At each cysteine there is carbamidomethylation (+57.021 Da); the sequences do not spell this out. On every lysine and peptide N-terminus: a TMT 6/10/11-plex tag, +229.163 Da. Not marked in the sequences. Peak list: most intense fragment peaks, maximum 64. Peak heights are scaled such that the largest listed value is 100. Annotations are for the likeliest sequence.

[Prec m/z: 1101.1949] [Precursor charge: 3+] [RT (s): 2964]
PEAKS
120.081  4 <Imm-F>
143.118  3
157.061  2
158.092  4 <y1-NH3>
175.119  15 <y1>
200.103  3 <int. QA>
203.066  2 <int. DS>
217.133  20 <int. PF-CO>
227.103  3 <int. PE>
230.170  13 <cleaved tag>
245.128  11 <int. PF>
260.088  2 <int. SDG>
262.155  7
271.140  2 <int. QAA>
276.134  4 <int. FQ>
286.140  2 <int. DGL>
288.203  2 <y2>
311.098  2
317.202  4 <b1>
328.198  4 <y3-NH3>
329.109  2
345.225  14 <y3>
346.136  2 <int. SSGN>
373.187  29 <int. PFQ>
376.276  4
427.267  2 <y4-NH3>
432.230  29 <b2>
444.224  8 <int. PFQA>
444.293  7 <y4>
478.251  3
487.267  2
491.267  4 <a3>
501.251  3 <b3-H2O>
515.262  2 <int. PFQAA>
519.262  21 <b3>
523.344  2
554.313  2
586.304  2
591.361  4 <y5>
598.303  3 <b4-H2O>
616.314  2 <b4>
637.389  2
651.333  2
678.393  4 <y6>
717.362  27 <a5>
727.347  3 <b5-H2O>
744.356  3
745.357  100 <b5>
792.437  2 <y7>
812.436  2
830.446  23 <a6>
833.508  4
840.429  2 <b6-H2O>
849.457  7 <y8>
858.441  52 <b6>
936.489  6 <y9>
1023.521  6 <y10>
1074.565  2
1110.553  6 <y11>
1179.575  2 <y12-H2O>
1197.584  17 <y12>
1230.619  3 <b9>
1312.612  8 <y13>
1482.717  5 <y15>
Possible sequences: {"SDSPEIPFQAATGSSDGLDSSSSGNSFVGLR": "almost certain, 99%"}
Modified residues: only the fixed ones | Elemental formula: C136[13C]4H218N37[15N]O54 | Precursor error: +1.3 ppm | Matched intensity: 92% | Bonds covered: 21 of 30 | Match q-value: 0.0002 | Neutral mass: 3300.563 Da

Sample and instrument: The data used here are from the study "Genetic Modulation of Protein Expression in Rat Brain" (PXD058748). Sample organism: Rattus norvegicus. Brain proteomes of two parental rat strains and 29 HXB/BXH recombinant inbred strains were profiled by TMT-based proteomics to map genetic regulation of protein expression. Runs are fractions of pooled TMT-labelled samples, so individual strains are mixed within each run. Cleaved with trypsin. Tandem mass spectra were obtained on Orbitrap Fusion by means of HCD fragmentation.